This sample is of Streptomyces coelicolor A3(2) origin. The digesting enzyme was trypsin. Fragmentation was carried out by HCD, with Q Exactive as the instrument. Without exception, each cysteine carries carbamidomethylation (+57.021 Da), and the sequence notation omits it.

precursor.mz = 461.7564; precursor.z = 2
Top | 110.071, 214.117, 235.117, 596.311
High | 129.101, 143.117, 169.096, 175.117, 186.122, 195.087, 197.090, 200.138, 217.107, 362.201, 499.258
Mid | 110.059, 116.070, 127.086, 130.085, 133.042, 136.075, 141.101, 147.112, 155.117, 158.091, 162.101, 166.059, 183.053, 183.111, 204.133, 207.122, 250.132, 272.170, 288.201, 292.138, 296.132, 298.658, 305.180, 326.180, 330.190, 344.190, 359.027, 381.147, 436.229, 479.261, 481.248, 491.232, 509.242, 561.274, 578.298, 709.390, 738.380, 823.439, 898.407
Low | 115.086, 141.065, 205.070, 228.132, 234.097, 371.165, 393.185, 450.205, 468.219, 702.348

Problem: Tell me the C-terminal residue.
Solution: Lysine, K.

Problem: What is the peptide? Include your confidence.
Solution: VNLPHGTGK
Conf.: 0.99
Other contenders: none in contention

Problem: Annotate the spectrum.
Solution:
  110.071 immonium H
  129.101 y1-H2O
  130.085 y1-NH3
  147.112 y1
  186.122 a2
  195.087 internal-HG
  197.090 b2-NH3
  200.138 internal-NL-CO
  204.133 y2
  207.122 internal-PH-CO
  214.117 b2
  228.132 internal-NL
  235.117 internal-PH
  250.132 y5²⁺
  292.138 internal-PHG
  296.132 internal-HGT
  298.658 y6²⁺
  305.180 y3
  344.190 y4-H2O
  362.201 y4
  393.185 internal-PHGT
  450.205 internal-PHGTG
  481.248 y5-H2O
  499.258 y5
  578.298 y6-H2O
  596.311 y6
  702.348 b7-NH3
  709.390 y7
  823.439 y8

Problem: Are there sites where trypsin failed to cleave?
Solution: The peptide contains none.

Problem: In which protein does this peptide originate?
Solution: Large ribosomal subunit protein uL1 (rplA, P48950), residues 63 to 71.

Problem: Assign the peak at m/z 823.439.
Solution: m/z 823.439 is assigned as y8, that is, the last 8 residues (NLPHGTGK), charge 1+.

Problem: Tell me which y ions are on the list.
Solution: y1, y2, y3, y4, y5, y6, y7 and y8.